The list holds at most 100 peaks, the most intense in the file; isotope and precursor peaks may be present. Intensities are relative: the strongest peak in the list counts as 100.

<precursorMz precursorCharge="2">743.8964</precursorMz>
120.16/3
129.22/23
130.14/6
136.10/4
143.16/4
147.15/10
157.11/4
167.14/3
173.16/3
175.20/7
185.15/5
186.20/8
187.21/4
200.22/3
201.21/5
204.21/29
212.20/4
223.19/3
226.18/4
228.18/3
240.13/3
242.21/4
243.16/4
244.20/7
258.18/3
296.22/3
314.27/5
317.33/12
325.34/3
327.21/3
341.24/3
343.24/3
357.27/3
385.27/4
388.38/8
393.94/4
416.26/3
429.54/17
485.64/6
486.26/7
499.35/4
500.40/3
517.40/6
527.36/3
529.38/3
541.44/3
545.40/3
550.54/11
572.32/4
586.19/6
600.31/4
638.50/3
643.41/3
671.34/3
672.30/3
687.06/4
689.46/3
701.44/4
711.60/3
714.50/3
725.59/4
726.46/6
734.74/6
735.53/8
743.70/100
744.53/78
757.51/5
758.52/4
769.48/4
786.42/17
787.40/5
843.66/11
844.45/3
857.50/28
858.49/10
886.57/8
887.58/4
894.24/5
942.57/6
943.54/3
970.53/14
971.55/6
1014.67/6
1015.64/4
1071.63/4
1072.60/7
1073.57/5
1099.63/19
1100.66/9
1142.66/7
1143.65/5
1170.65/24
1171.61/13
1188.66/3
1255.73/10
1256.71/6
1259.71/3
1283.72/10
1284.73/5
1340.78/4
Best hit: RVGASEADAIEAIGK (confidence 0.99)
Monoisotopic mass: 1485.7787 Da; Error: -0.3 ppm; Intensity explained: 40%; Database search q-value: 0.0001; From protein: Band 7 domain-containing protein (A0A913WYE1); Species: Exaiptasia diaphana
Fragment matches: 129.22 a1, 147.15 y1, 186.20 y2-H2O, 204.21 y2, 228.18 a2, 296.22 b3-NH3, 317.33 y3, 388.38 y4, 429.54 b9++, 499.35 y5-H2O, 517.40 y5, 550.54 b11++, 572.32 a6, 600.31 b6, 671.34 b7, 701.44 y7, 786.42 b8, 787.40 b8 13C, 857.50 b9, 858.49 b9 13C, 887.58 y9, 970.53 b10, 971.55 b10 13C, 1099.63 b11, 1100.66 b11 13C, 1170.65 b12, 1171.61 b12 13C, 1283.72 b13, 1284.73 b13 13C, 1340.78 b14

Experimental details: Taxonomy: Exaiptasia diaphana. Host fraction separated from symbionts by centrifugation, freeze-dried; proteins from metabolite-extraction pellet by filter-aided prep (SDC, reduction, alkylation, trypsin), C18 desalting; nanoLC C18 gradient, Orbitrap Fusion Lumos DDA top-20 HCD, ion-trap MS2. Conditions of this sample: material: host tissue fraction (symbionts removed). The digestion used trypsin. The spectra come from Orbitrap Fusion Lumos, and fragmentation was by HCD. Low-resolution MS/MS; allow 0.5 m/z on fragment masses.